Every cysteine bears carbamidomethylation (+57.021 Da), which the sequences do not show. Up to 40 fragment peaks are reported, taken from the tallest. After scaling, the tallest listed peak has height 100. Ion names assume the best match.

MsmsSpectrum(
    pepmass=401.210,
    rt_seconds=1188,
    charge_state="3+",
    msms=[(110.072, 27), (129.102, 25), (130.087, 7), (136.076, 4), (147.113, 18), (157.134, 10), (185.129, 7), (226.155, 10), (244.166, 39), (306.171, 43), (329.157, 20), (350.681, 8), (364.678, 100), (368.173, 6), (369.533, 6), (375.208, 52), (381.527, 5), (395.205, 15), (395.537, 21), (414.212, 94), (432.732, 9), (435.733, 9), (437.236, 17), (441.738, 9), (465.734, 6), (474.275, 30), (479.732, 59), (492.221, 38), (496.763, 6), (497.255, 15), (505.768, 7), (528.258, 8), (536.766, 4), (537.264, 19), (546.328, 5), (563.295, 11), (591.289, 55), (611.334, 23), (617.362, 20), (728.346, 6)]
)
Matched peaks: y1 (147.11); y2 (244.17); y3 (375.21); y4 (474.28); y5 (611.33); y5 2+ (306.17); y7 2+ (437.24); b3 (329.16); b4 (492.22); b5 (591.29); b6 (728.35); b6 2+ (364.68); b7 2+ (414.21); b8 2+ (479.73); b9 2+ (528.26); y1-H2O (129.10); y1-NH3 (130.09); y2-H2O (226.16); a5 (563.30); parent-H2O 3+ (395.21); parent-NH3 3+ (395.54); int HVM (368.17); imm(H) (110.07); imm(Y) (136.08)
Candidate peptides: {"RGDYVHVMPK": 0.99}
Modifications: none
Formula: C53H84N16O14S
Calculated monoisotopic mass: 1200.6074 Da
Cleavages seen: 7 of 9
Precursor neutral mass: 1200.608 Da

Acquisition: Sample details: run type: standard. The experiment used HCD for fragmentation. These are synthetic peptides, not a digest.